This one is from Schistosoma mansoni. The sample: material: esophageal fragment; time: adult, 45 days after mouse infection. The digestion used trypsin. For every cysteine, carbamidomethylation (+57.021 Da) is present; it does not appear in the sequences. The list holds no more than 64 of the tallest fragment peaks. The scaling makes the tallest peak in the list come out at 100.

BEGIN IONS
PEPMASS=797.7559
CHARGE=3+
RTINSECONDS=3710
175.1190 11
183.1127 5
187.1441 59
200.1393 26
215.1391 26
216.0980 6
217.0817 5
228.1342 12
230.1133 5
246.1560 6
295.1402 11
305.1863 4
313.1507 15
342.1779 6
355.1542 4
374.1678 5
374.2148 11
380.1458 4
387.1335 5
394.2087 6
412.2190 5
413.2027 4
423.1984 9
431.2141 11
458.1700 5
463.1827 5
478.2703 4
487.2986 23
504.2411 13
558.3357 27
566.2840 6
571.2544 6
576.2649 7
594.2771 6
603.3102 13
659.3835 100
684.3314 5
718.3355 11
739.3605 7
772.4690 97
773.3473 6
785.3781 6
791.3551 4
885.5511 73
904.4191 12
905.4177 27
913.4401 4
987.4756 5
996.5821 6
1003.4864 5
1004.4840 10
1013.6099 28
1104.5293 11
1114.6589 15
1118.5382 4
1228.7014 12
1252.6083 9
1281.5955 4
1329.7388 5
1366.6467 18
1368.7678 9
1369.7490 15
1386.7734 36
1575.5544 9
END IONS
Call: TITDYPNTVGTNTQLITALQAR
Confidence in the match: favoured
Fragment annotation: 659.3835 is y6, 772.4690 is y7, 885.5511 is y8, 187.1441 is a2, 1386.7734 is y13, 1013.6099 is y9, 558.3357 is y5, 215.1391 is b2, 487.2986 is y4, 1114.6589 is y10, 1369.7490 is y13-NH3, 313.1507 is internal PNT, 1228.7014 is y11, 374.2148 is y3, 295.1402 is internal PNT-H2O, 175.1190 is y1, 431.2141 is b4, 1368.7678 is y13-H2O, 576.2649 is b5-H2O, 594.2771 is b5, 246.1560 is y2, 996.5821 is y9-NH3, 566.2840 is a5, 216.0980 is internal NT, 230.1133 is internal TQ, 374.1678 is internal GTNT, 217.0817 is internal TD, 412.2190 is internal PNTV, 987.4756 is b9-H2O, 1329.7388 is y12, 380.1458 is internal TDY, 413.2027 is b4-H2O